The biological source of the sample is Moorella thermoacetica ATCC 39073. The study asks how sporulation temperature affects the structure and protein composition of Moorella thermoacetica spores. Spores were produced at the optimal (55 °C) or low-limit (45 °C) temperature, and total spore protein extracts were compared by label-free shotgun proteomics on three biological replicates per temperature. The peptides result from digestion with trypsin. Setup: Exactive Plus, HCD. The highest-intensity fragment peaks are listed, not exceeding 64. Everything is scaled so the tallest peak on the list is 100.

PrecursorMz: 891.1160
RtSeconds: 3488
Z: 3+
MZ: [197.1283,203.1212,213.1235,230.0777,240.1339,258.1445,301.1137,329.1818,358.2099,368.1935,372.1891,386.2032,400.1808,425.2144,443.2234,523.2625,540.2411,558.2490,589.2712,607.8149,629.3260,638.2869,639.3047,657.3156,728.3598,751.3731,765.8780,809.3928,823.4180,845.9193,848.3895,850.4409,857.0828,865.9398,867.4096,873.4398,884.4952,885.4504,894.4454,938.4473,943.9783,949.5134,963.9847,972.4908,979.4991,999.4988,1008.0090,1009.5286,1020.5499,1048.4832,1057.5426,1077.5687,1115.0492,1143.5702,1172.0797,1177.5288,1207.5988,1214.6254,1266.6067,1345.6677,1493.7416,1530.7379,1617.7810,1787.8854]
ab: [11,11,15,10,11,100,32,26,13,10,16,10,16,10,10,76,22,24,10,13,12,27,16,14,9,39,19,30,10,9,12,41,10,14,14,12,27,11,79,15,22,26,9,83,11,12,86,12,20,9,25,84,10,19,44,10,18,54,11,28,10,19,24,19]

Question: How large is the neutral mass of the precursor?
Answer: First m/z − 1.00728, then × 3: 2670.326 Da.

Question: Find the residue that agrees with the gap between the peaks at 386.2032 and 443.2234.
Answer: The gap equals 57.0202 and corresponds to glycine (G), which has a residue mass of 57.0215.

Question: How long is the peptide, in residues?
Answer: 28 residues long.

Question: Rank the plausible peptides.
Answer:
* SGLAGGDVAGVGLSGQMHGAVVLDANYR	confident

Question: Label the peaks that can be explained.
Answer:
  230.0777 internal-GGD
  240.1339 b3-H2O
  258.1445 b3
  301.1137 internal-DAN
  329.1818 b4
  358.2099 a5
  368.1935 b5-H2O
  386.2032 b5
  425.2144 b6-H2O
  443.2234 b6
  523.2625 y4
  540.2411 b7-H2O
  558.2490 b7
  607.8149 y11++
  629.3260 a8
  638.2869 y5
  639.3047 b8-H2O
  657.3156 b8
  728.3598 b9
  751.3731 y6
  765.8780 y14++
  809.3928 y15++
  850.4409 y7
  865.9398 y16++
  894.4454 y17++
  943.9783 y18++
  949.5134 y8
  963.9847 y19-NH3++
  972.4908 y19++
  999.4988 y20-NH3++
  1008.0090 y20++
  1020.5499 y9
  1057.5426 y21++
  1077.5687 y10
  1115.0492 y22++
  1143.5702 y23++
  1172.0797 y24++
  1207.5988 y25++
  1214.6254 y11
  1345.6677 y12
  1530.7379 y14
  1617.7810 y15
  1787.8854 y17

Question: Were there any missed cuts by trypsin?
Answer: Missed sites: 0.